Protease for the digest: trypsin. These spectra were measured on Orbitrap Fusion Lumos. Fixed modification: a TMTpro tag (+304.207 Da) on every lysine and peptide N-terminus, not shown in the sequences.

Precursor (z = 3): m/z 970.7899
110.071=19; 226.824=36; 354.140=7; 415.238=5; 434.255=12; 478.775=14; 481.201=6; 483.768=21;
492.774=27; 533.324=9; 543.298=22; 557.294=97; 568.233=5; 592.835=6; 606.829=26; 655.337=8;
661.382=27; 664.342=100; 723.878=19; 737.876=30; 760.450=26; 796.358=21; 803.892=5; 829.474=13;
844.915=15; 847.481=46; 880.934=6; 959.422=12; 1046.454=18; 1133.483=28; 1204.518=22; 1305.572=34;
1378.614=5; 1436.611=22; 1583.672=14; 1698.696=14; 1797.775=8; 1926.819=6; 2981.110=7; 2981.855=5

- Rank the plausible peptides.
  EVQVSHEVDFMTASSYGSGMSTTR (prob. 0.99)

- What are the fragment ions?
  110.071 is imm(H) | 354.140 is int(SHE) | 434.255 is b1 | 481.201 is int(HEVD) | 483.768 is b6-18^2 | 492.774 is b6^2 | 533.324 is b2 | 557.294 is b7^2 | 606.829 is b8^2 | 655.337 is b9-18^2 | 661.382 is b3 | 664.342 is b9^2 | 737.876 is b10^2 | 760.450 is b4 | 796.358 is y8 | 829.474 is b5-18 | 844.915 is b12-18^2 | 847.481 is b5 | 959.422 is y9 | 1046.454 is y10 | 1133.483 is y11 | 1204.518 is y12 | 1305.572 is y13 | 1436.611 is y14 | 1583.672 is y15 | 1698.696 is y16 | 1797.775 is y17 | 1926.819 is y18

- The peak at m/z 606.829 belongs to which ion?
  m/z 606.829 = b8^2; the first 8 residues (EVQVSHEV), charge 2+.

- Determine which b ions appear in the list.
  b1, b2, b3, b4, b5, b6, b7, b8, b9 and b10.

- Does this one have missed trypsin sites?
  No.